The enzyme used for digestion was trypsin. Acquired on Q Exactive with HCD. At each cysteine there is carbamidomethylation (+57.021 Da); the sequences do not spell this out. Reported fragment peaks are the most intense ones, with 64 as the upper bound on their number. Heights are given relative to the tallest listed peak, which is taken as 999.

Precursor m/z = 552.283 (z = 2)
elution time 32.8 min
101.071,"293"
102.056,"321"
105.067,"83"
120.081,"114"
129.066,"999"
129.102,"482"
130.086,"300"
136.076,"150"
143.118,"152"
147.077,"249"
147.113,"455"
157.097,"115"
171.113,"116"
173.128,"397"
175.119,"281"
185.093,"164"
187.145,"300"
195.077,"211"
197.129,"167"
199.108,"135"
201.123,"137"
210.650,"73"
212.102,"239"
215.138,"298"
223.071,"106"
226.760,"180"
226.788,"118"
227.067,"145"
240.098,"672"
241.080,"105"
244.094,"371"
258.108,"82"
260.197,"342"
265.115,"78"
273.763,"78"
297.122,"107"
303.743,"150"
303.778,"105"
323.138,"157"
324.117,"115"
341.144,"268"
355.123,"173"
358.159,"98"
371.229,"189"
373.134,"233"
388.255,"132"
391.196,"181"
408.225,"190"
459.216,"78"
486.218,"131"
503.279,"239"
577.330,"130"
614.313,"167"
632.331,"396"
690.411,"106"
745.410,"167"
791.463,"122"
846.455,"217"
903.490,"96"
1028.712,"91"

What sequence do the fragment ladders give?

With a charge of 2+, the precursor at m/z 552.283 amounts to 1102.551 Da as a neutral molecule.

With water plus a proton (19.018) as the starting point, the y ladder from the C-terminus reads:
y1 147.113: +128.095 = K
y2 260.197: +113.084 = L/I
y3 388.255: +128.058 = Q
y4 503.279: +115.024 = D
y5 632.331: +129.052 = E
y6 745.410: +113.079 = L/I
y7 846.455: +101.045 = T
From the end of the y ladder to the whole peptide (MH+): 257.10 = a gap that fits A + W, or E + Q (order open)

Reading, N- to C-terminus: [257.10]TLEDQLK (unresolved stretches are given as masses). Each L may be isoleucine.

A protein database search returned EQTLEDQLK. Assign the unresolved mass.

The gap of 257.10 is EQ, calculated 257.101.
Total: 1102.551 Da calculated, 1102.551 Da from the precursor.

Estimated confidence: 99%
What each peak is:
Imm-Q: 101.071
a1: 102.056
y1-H2O: 129.102
y1-NH3: 130.086
y1: 147.113
b2-H2O: 240.098
b2-NH3: 241.080
b2: 258.108
y2: 260.197
b3-H2O: 341.144
int. EDQ-H2O: 355.123
int. LED: 358.159
y3-NH3: 371.229
int. EDQ: 373.134
y3: 388.255
int. LEDQ: 486.218
y4: 503.279
y5-H2O: 614.313
y5: 632.331
y6: 745.410
y7: 846.455